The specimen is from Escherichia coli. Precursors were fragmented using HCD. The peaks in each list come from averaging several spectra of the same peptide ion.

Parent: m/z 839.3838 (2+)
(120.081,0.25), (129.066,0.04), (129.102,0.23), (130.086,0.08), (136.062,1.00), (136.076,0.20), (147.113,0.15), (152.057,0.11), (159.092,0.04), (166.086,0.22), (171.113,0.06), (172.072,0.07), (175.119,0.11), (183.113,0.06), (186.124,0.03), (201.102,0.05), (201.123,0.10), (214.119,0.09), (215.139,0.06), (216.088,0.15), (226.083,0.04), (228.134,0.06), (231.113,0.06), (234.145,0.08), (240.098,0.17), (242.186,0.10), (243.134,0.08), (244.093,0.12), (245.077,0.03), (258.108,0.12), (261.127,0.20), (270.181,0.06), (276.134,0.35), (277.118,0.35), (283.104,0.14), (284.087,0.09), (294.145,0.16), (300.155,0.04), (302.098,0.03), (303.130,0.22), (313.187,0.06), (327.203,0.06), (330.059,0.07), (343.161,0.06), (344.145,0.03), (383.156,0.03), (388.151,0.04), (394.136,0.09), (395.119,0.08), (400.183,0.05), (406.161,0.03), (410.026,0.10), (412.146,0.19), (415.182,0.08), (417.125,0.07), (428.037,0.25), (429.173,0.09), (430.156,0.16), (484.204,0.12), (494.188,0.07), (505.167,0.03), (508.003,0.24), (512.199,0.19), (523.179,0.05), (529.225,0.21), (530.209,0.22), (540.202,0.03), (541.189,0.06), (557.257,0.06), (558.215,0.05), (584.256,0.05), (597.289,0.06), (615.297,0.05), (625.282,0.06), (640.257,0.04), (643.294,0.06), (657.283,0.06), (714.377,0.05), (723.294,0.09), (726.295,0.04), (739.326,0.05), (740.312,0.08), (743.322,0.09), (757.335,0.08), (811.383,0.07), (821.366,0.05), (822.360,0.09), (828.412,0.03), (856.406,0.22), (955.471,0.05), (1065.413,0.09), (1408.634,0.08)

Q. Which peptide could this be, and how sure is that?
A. LGEDN[+0.9840]INVVEGNEQF
Match confidence: 0.95
Next best: -

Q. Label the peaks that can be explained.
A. 276.134 y2-H2O | 277.118 y2-NH3 | 120.081 imm(F) | 530.209 b5 | 166.086 y1 | 856.406 b8 | 512.199 b5-H2O | 294.145 y2 | 430.156 internal EGNE | 723.294 y6 | 284.087 internal GED-H2O | 429.173 internal GNEQ | 822.360 y7 | 757.335 b7 | 415.182 b4 | 740.312 b7-NH3 | 417.125 internal GEDN[+0.9840] | 643.294 b6 | 171.113 b2 | 625.282 b6-H2O | 313.187 internal NVV | 327.203 internal INV | 343.161 internal N[+0.9840]IN | 955.471 b9 | 400.183 internal VEGN | 615.297 a6 | 739.326 b7-H2O | 300.155 b3 | 302.098 internal GED | 406.161 y3-NH3 | 828.412 a8 | 344.145 internal DN[+0.9840]I